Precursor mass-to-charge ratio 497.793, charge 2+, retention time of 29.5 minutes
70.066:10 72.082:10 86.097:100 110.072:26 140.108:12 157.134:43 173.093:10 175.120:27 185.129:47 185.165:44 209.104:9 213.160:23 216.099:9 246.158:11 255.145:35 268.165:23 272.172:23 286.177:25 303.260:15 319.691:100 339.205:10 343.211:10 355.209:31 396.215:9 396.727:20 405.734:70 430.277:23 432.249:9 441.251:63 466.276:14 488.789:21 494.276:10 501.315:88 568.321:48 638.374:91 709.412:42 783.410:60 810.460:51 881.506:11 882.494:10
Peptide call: LATAHAK[Propionyl]AR
Estimated probability: 90%
Runners-up: none
Mods: propionylation on K7 | Calculated monoisotopic mass: 993.5720 Da | Matched intensity: 75% | Species: Homo sapiens | Precursor neutral mass: 993.571 Da | Residues the ladder does not order: none
Marked peaks: 86.097 L/I immonium, 110.072 H immonium, 157.134 a2, 173.093 int AT, 175.120 y1, 185.129 b2, 209.104 int AH, 246.158 y2, 268.165 b3-18, 286.177 b3, 319.691 y5^2, 339.205 b4-18, 355.209 y6^2, 396.727 y7-18^2, 405.734 y7^2, 430.277 y3, 432.249 y8-18^2, 441.251 y8^2, 466.276 a5, 488.789 precursor-18^2, 494.276 b5, 501.315 y4, 638.374 y5, 709.412 y6, 810.460 y7

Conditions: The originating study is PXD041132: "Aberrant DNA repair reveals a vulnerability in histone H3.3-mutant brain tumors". The sample under study is from Homo sapiens. Sample conditions: strain: U2OS; material: cells (histone gel bands from total extract). Protein digestion was performed with trypsin. How were the spectra acquired? On Q Exactive HF, using HCD.